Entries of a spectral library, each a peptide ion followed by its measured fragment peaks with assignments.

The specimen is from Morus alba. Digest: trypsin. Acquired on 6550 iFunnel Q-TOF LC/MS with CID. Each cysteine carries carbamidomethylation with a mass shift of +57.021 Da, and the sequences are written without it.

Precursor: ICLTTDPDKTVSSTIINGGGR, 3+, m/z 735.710
* 60.043[31] imm S
* 61.009[33]
* 70.063[36] imm P
* 72.080[28] imm V
* 86.095[100] imm L/I
* 98.020[23]
* 183.109[29]
* 257.093[24]
* 274.120[82] b2
* 293.054[39]
* 346.183[41] y4
* 369.186[27] b3-H2O
* 387.200[43] b3
* 460.221[79] y5
* 472.195[26]
* 482.257[41]
* 488.262[29] b4
* 494.205[23]
* 573.305[81] y6
* 590.252[28]
* 599.840[24]
* 600.338[57]
* 672.299[45]
* 686.399[30] y7
* 700.901[37]
* 705.312[23]
* 723.707[29]
* 724.321[35]
* 724.373[25]
* 724.860[30]
* 729.646[33]
* 737.359[46]
* 742.360[75]
* 751.887[30]
* 790.376[32]
* 874.469[32] y9
* 961.502[43] y10
* 966.499[78] y19 2+
* 967.013[44]
* 1046.519[31] y20 2+
Assignment confidence: firm

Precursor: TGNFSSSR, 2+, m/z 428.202
* 56.047[10]
* 74.060[13] a1
* 84.041[6]
* 84.080[9]
* 85.063[5]
* 86.094[7]
* 87.055[28] imm N
* 131.083[8] a2
* 154.085[5]
* 159.076[47] b2
* 175.072[9] int(SS)
* 176.103[5]
* 183.136[9]
* 217.079[5]
* 234.122[18] int(NF-CO)
* 240.235[7]
* 244.165[7]
* 246.126[13]
* 262.117[8] int(NF)
* 273.113[12]
* 324.329[10]
* 331.175[7] y3-H2O
* 340.660[18]
* 349.183[27] y3
* 386.074[9]
* 392.188[14]
* 411.374[6]
* 418.666[13]
* 419.192[16] precursor-H2O 2+
* 419.690[38] precursor-NH3 2+
* 436.214[100] y4
* 490.199[7]
* 578.755[7]
* 583.282[34] y5
* 593.260[6]
* 680.290[9] y6-NH3
* 694.268[6]
* 697.323[19] y6
* 754.343[21] y7
* 765.300[7]
Assignment confidence: firm

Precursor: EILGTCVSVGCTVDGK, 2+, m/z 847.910
* 86.096[41] imm L/I
* 102.053[17] a1
* 204.133[24] y2
* 215.137[52] a2
* 243.131[100] b2
* 254.150[18]
* 301.090[16]
* 302.097[23]
* 319.159[54] y3
* 338.203[28] b3-H2O
* 356.212[36] b3
* 373.190[16]
* 396.225[23]
* 428.198[26]
* 519.274[23] y5
* 548.285[20]
* 573.262[18]
* 590.259[17]
* 616.334[26]
* 641.793[15] y12 2+
* 642.297[25]
* 656.302[16] b6-H2O
* 664.378[15]
* 670.292[23] y13 2+
* 679.301[22] y6
* 698.350[16]
* 726.838[67] y14 2+
* 727.360[41]
* 736.326[67] y7
* 741.263[16]
* 782.911[22]
* 835.400[19] y8
* 835.540[17]
* 839.898[23]
* 877.918[18]
* 922.428[64] y9
* 1021.480[23] y10
* 1181.516[27] y11
* 1339.594[74] y13
* 1491.659[23] b14
Assignment confidence: firm

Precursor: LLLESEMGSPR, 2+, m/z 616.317
* 72.079[15]
* 84.078[20]
* 86.095[100] imm L/I
* 87.053[22]
* 105.050[20]
* 133.042[45]
* 185.125[15]
* 189.086[17]
* 199.079[17]
* 199.177[68] a2
* 215.138[33]
* 227.173[94] b2
* 228.172[20]
* 337.103[17]
* 356.212[21]
* 359.210[16]
* 374.202[15]
* 416.225[31] y4
* 464.200[17]
* 481.257[16]
* 490.932[16]
* 494.228[26] y9-H2O 2+
* 503.236[42] y9 2+
* 516.737[22]
* 538.323[16] b5-H2O
* 547.263[37] y5
* 559.795[20]
* 567.705[15]
* 587.490[14]
* 597.727[15]
* 607.806[19] precursor-NH3 2+
* 609.952[50]
* 610.609[28]
* 695.780[27]
* 758.658[23]
* 763.331[31] y7
* 763.888[18]
* 872.435[49]
* 892.380[39] y8
* 1005.464[99] y9
Assignment confidence: good